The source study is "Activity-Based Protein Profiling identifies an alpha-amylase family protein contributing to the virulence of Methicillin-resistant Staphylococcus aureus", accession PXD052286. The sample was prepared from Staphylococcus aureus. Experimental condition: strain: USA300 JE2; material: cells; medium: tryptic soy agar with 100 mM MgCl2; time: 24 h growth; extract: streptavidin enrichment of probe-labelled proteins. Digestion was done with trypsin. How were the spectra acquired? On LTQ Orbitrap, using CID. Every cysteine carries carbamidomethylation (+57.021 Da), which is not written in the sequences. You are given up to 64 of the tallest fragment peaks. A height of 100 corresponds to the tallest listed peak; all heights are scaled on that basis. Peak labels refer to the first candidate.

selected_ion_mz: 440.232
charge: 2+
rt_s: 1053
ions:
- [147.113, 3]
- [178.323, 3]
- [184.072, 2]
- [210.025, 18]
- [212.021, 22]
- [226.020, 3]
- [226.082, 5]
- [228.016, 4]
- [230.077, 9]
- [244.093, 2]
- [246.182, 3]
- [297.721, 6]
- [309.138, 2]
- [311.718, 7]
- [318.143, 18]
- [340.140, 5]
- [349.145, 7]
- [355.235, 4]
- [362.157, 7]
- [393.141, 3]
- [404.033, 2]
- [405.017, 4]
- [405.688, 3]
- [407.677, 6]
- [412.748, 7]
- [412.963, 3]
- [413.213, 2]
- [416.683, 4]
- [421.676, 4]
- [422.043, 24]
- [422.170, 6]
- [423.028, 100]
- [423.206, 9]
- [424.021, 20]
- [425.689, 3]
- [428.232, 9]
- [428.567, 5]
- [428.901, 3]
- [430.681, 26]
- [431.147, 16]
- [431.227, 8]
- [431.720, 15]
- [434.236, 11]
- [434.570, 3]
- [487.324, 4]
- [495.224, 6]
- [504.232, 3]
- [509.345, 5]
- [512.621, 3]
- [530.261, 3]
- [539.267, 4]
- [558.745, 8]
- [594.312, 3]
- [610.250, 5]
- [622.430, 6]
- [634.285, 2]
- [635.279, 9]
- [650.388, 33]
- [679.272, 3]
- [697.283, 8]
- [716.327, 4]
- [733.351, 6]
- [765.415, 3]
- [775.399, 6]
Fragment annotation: y1 +K at 147.113, y2 +V at 246.182, y4 +QI at 487.324, y5 +Y at 650.388, y6 +D at 765.415, b2 +ND at 230.077, b3 +Y at 393.141, b5 +QI at 634.285, b6 +V at 733.351, b6-NH3 at 716.327, p-H2O²⁺ at 431.227, p-NH3²⁺ at 431.720
Assignment: NDYQIVK (98%)
Mods: none; Theoretical neutral mass: 878.4498 Da; Matched intensity: 17%; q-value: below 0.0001; Observed mass: 878.449 Da